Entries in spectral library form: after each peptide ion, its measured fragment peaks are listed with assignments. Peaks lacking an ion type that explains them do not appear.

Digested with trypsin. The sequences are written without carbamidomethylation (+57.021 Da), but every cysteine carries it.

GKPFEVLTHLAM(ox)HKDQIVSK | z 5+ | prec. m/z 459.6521
102.055 10.3 Imm-E
110.071 21.4 Imm-H
120.081 39.2 Imm-F
129.102 100.0 y1-H2O
130.086 16.2 y1-NH3
147.113 25.1 y1
169.097 8.7 b2-NH3
186.123 19.8 b2
215.138 7.8 y4-NH3++
216.133 7.7 y2-H2O
234.144 24.1 y2
333.212 10.4 y3
352.198 5.8 internal LTH
374.170 16.8 internal PFE
413.218 6.5 b4-NH3
473.239 5.3 internal PFEV
474.921 11.3 y12+++
475.255 13.3 y12+++ iso1
508.603 16.3 y13+++
546.296 9.6 y14+++
586.807 5.3 y10++
611.350 7.2 y11-CH4SO++
643.351 7.1 y11++
689.383 7.7 y6
711.878 5.5 y12++
712.380 6.3 y12++ iso1
762.404 7.6 y13++
Reliability: very strong

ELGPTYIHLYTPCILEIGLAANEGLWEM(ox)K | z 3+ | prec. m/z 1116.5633
129.102 20.4 y1-H2O
136.076 22.1 Imm-Y
147.113 28.8 y1
215.139 33.4 a2
227.175 18.3 internal IL
230.095 21.6 internal PC-CO
242.150 19.9 internal GLA
243.134 38.8 b2
258.091 44.6 internal PC
294.148 63.5 y2
371.174 61.2 internal PCI
405.180 39.0 y3-H2O
423.190 45.0 y3
484.256 20.8 internal PCIL
545.270 29.6 y4-CH4SO
609.270 78.1 y4
613.301 51.5 internal PCILE
715.378 24.0 y6-CH4SO
722.358 20.4 y5
773.374 36.1 b13++
779.374 65.4 y6
829.914 55.6 b14++
886.460 40.2 b15++
908.415 27.9 y7
950.975 25.9 b16++
951.478 42.0 b16++ iso1
958.461 24.7 y8-CH4SO
1022.459 57.1 y8
1029.504 47.7 y9-CH4SO
1093.495 93.8 y9
1100.531 36.1 y10-CH4SO
1164.530 75.7 y10
1169.600 21.1 b10-H2O
1187.612 34.4 b10
1270.647 100.0 b11-H2O
1277.624 29.0 y11
1288.658 85.1 b11
1334.639 87.0 y12
1447.730 21.7 y13
1545.742 19.7 b13
Reliability: very strong

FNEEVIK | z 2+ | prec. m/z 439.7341
120.081 100.0 Imm-F
129.102 13.0 y1-H2O
130.086 10.4 y1-NH3
147.113 14.6 y1
201.123 56.2 internal EV-CO
229.118 5.0 internal EV
234.123 2.4 a2
242.186 2.5 y2-H2O
244.092 8.3 internal NE
245.092 6.2 b2-NH3
259.092 4.3 internal EE
260.196 16.2 y2
262.118 6.5 b2
340.149 3.1 internal EEV-H2O
358.159 5.8 internal EEV
359.264 8.5 y3
373.134 11.9 internal NEE
470.297 2.2 y4-H2O
472.203 8.6 internal NEEV
488.306 7.2 y4
503.176 3.2 b4-NH3
599.337 4.6 y5-H2O
617.350 13.0 y5
714.365 12.7 y6-NH3
731.392 24.8 y6
Reliability: very strong

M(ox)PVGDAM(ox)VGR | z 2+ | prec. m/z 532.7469
158.092 4.9 y1-NH3
175.119 13.8 y1
181.097 43.7 b2-CH4SO
217.100 15.9 a2
232.140 17.3 y2
245.095 29.4 b2
280.165 37.6 b3-CH4SO
326.153 6.0 b3-H2O
331.208 18.1 y3
344.164 23.6 b3
414.246 14.5 y4-CH4SO
427.230 7.8 y9-CH4SO++
459.228 17.7 y9++
478.245 10.7 y4
485.282 50.5 y5-CH4SO
500.746 60.4 parent-CH4SO++
523.741 6.5 parent-H2O++
549.280 45.5 y5
600.308 12.7 y6-CH4SO
657.330 100.0 y7-CH4SO
664.307 15.8 y6
721.328 86.1 y7
756.398 42.5 y8-CH4SO
820.396 38.3 y8
853.451 32.2 y9-CH4SO
917.448 14.4 y9
Reliability: very strong

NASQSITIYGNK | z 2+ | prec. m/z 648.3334
101.071 12.2 Imm-Q
129.102 42.0 y1-H2O
130.086 13.2 y1-NH3
136.075 22.6 Imm-Y
147.112 28.7 y1
158.092 100.0 a2
169.060 17.7 b2-NH3
186.087 76.6 b2
198.087 9.6 internal SQ-H2O
216.097 30.9 internal SQ
255.108 22.3 b3-H2O
261.155 13.8 y2
318.177 35.9 y3
464.213 12.1 y4-NH3
481.239 95.1 y4
503.270 10.0 y9-H2O++
594.325 26.8 y5
695.370 72.9 y6
808.453 32.6 y7
895.486 81.8 y8
1006.522 18.4 y9-NH3
1023.546 17.4 y9
1110.578 49.8 y10
Reliability: very strong